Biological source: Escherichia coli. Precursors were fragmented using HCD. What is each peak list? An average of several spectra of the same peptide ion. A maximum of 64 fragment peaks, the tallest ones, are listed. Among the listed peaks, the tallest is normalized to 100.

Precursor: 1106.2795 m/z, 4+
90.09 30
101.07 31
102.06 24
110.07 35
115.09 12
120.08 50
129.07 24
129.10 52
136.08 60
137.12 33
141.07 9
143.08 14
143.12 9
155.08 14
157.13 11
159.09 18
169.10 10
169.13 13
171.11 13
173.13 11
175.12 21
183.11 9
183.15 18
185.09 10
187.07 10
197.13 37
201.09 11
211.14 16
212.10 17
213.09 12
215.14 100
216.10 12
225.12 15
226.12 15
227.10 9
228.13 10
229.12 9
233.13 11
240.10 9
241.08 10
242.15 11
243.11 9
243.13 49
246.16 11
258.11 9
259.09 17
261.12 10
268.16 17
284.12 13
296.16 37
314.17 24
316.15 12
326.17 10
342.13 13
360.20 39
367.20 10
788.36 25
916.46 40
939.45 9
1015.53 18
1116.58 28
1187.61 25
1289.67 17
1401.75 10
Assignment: EIAAGN[Deamidated]TDLSSRTEQQASALEETAASMEQLTATVKQNADNAR [0.85]
Chemical formula: C178H297N55O74S; Calculated monoisotopic mass: 4421.0889 Da; Matched intensity: 40%; Bond coverage: 11 of 41; Protein: Methyl-accepting chemotaxis protein II (tar, P07017); Location: 281-322; Order not fixed by the main ion series: E1-I2, A4-Q29, L30-T31, Q36-D39
Ions assigned: [(215.14, "a2+"), (243.13, "b2+"), (916.46, "y8+"), (360.20, "y3+"), (296.16, "b3-H2O+"), (101.07, "imm. Q"), (1116.58, "y10+"), (1187.61, "y11+"), (788.36, "y7+"), (102.06, "a1+"), (314.17, "b3+"), (175.12, "y1+"), (1015.53, "y9+"), (225.12, "b2-H2O+"), (316.15, "internal-DLS"), (246.16, "y2+"), (1401.75, "y13+"), (367.20, "b4-H2O+")]